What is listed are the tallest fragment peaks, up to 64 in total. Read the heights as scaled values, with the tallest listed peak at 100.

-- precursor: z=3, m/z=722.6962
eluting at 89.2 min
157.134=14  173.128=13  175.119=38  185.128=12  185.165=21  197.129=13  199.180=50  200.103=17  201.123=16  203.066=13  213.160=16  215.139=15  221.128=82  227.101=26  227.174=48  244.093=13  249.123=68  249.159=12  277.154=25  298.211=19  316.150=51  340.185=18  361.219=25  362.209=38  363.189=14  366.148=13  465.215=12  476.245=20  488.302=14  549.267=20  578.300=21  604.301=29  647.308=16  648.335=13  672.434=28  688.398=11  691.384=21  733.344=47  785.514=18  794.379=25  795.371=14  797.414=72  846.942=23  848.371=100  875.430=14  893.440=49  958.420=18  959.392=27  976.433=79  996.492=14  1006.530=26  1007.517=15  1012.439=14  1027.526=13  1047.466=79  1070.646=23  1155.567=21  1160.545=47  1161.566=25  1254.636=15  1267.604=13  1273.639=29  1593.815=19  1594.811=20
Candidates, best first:
  SDLIAM(+15.99)FVILAQDEQDSVR, probability 0.99
Mods: oxidation on M6; Elemental formula: C93H152N24O33S; Matched intensity: 55%; Bond coverage: 14 of 18; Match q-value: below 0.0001; Source protein: Protein phosphatase PP2A regulatory subunit A (100117468, A0A7M7T7M8); Position in protein: 205-223; Organism: Nasonia vitripennis; Order taken from the database: S1-D2, I4-M6, S17-V18
Fragment annotation:
y1 175.12
y3 361.22
y4 476.25
y5 604.30
y6 733.34
y7 848.37
y8 976.43
y9 1047.47
y10 1160.55
y11 1273.64
b2 203.07
b3 316.15
b6 647.31
b7 794.38
b8 893.44
b9 1006.53
y8-H2O 958.42
y8-NH3 959.39
b8-H2O 875.43
internal IA-CO 157.13
internal IA 185.13
internal VI-CO 185.17
internal LI-CO 199.18
internal AQ 200.10
internal VI 213.16
internal LI 227.17
internal QD 244.09
internal LIA 298.21
internal AM(+15.99)F 366.15
internal AM(+15.99)FV 465.22
Likely also present: TFLIVPELVQELHVWTDK, charge 3, m/z 723.07; its peaks: b2 249.12, b3 362.21, y3 363.19, y4 549.27, y5 648.34, y8 1027.53, y13 1593.82

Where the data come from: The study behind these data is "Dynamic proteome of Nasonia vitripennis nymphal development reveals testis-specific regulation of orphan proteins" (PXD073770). Species sampled: Nasonia vitripennis. Proteins were cut into peptides with trypsin. The data come from Q Exactive HF.